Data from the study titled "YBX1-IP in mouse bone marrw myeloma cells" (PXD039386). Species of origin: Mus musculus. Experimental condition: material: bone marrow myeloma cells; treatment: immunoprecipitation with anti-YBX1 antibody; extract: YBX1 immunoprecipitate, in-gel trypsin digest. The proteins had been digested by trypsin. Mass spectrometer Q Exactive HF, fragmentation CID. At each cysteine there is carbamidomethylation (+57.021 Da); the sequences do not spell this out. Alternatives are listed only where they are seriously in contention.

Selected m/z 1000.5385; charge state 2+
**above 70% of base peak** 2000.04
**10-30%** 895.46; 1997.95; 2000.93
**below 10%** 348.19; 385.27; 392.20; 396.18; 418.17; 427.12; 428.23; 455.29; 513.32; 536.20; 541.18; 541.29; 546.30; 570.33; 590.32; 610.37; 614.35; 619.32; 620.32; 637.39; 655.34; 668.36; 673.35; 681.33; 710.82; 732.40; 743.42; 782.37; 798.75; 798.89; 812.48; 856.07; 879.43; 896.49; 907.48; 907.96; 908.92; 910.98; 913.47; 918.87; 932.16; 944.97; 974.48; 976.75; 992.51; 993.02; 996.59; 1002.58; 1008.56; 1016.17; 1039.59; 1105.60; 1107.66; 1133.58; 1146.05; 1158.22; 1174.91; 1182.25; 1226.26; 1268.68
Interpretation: IIDINYYPIPEAHLSNK 90%
Modifications: none | Chemical formula: C93H142N22O27 | Matched intensity: 15% | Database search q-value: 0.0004 | Source protein: Ribonucleoside-diphosphate reductase large subunit (Rrm1, P07742) | Organism: Mus musculus | Neutral mass: 1999.062 Da
Ions assigned:
y3	348.19
y9	1008.56
y11	1268.68
b4	455.29
b6	732.40
b7	895.46
b8	992.51
b9	1105.60